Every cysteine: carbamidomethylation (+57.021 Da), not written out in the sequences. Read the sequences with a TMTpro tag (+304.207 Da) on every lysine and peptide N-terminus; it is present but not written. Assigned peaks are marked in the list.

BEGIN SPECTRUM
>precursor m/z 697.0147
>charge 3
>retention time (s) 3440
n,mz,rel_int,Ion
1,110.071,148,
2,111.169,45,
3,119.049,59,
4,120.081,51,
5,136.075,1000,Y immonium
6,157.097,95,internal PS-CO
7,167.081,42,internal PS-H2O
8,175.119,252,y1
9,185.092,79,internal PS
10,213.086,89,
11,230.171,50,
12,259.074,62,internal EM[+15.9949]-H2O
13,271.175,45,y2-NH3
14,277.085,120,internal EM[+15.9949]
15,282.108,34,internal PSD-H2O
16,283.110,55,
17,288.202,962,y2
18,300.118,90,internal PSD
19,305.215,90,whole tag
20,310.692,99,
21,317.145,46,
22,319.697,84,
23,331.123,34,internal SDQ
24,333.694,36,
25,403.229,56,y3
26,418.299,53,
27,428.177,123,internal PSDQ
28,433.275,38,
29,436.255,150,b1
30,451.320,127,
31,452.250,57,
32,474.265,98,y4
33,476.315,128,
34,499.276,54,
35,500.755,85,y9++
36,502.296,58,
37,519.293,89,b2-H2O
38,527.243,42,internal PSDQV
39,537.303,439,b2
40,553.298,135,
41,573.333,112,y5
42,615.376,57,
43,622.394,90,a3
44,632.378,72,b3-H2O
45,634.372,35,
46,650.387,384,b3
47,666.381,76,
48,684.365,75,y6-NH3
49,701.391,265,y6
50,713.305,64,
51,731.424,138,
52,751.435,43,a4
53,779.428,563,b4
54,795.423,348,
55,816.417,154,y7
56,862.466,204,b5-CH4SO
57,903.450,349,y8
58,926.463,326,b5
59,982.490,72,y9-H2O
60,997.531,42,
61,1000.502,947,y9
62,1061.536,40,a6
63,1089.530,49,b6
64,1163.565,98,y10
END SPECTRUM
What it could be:
- MTIEM[+15.9949]YPSDQVADLR 98%
Modified residues: oxidation on M5; Calculated monoisotopic mass: 2088.0192 Da; Precursor error: +1.5 ppm; Explained intensity: 78%; Backbone bonds with an ion: 14 of 14; From protein: Ubiquitin carboxyl-terminal hydrolase 34 (USP34, Q70CQ2); Position in protein: 1224-1238; Measured neutral mass: 2088.022 Da; Residues whose order the peaks leave open: none

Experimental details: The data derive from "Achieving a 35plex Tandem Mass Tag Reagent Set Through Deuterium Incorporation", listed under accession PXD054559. The sample analysed here came from Homo sapiens. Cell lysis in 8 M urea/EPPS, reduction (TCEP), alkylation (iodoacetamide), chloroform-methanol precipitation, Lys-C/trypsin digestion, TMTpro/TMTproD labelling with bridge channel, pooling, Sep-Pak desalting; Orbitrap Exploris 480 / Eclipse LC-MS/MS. Experimental condition: material: cells. The digestion used trypsin. The data were collected using HCD fragmentation.